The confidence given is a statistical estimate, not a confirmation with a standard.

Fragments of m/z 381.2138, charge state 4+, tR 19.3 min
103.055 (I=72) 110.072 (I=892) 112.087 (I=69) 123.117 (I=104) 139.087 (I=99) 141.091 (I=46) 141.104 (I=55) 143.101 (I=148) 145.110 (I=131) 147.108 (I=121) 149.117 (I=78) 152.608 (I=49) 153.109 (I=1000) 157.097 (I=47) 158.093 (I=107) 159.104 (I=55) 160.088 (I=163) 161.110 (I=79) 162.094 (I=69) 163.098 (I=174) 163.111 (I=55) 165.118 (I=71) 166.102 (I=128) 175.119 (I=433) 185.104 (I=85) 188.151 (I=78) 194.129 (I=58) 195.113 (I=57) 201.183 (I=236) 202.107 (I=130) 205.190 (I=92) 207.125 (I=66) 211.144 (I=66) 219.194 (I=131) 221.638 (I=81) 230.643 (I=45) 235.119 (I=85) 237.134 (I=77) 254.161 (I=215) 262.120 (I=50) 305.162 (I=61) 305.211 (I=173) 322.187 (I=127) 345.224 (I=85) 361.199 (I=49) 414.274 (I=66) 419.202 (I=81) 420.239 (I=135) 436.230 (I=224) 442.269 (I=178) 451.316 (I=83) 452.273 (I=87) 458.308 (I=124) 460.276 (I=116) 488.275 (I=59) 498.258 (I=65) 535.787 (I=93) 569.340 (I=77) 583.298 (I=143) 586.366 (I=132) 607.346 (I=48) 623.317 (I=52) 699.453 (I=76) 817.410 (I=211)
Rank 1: [iTRAQ8plex]-FPRPHFNFR
Certainty: confident
Mods: an iTRAQ 8-plex tag on the N-terminus
Molecular formula: C66[13C]7H104N21[15N]O14
Precursor error: -3.1 ppm
Bonds covered: 6 of 8
Protein match: Prion protein b (A0A3Q1I2H7)
Measured neutral mass: 1520.826 Da
Stretches of unproven order: P2-R3, P4-H5
Fragment assignments: 110.072: imm. H, 112.087: imm. R-NH3, 158.093: y(1)-NH3, 175.119: y(1), 305.162: y(2)-NH3, 305.211: whole tag, 322.187: y(2), 419.202: y(3)-NH3, 436.230: y(3), 488.275: int(PRPH), 535.787: y(8)++, 583.298: y(4), 817.410: y(6)

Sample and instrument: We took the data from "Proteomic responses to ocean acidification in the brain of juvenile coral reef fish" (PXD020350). Species of origin: Acanthochromis polyacanthus. Experimental condition: material: whole brain; time: juvenile, 5 weeks old; extract: protein, tryptic peptides, SCX fractionated; mixed channels: control and elevated CO2 (short-term, long-term, inter-generational) for sensitive and tolerant parental phenotypes. Protease: trypsin. Instrument of acquisition: Q Exactive HF.